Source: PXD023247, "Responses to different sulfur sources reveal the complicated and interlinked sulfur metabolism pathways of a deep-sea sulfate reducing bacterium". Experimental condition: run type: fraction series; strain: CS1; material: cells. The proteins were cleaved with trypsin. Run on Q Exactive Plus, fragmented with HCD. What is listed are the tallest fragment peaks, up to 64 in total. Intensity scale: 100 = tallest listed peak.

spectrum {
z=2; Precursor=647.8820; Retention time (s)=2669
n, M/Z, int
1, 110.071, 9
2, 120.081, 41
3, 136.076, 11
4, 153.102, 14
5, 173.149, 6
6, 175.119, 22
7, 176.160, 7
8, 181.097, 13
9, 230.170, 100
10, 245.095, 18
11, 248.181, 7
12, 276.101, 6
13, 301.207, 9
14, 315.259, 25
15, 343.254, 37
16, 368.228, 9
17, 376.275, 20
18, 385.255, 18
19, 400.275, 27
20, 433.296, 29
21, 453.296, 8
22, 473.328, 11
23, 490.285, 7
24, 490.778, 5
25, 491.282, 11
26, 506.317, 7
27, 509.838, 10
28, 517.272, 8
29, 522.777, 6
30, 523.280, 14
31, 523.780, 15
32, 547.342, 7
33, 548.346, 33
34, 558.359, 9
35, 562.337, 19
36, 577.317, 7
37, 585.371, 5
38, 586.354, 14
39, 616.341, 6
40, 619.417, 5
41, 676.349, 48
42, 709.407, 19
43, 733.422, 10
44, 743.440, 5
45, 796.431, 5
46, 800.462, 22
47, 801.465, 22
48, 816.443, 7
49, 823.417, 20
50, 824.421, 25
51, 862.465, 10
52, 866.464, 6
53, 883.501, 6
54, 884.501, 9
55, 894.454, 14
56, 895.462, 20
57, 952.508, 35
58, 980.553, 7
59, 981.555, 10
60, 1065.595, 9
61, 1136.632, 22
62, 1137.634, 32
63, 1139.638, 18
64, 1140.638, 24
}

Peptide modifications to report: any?
Yes, it carries a TMT 6/10/11-plex tag on the N-terminus and a TMT 6/10/11-plex tag on K7.

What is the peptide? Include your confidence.
- (+229.16)-IGWFEGK(+229.16) - 0.99

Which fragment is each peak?
120.081 (F immonium) | 230.170 (cleaved tag) | 315.259 (a1) | 343.254 (b1) | 376.275 (y1) | 400.275 (b2) | 433.296 (y2) | 558.359 (a3) | 562.337 (y3) | 586.354 (b3) | 709.407 (y4) | 733.422 (b4) | 862.465 (b5) | 952.508 (y6)

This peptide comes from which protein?
tRNA (N6-threonylcarbamoyladenosine(37)-N6)-methyltransferase TrmO (tsaA, A0A6P1ZJN4), residues 139 to 145.

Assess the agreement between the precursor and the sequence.
Compared with the calculated m/z (647.8816), the error amounts to +0.6 ppm.

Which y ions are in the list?
y1, y2, y3, y4 and y6.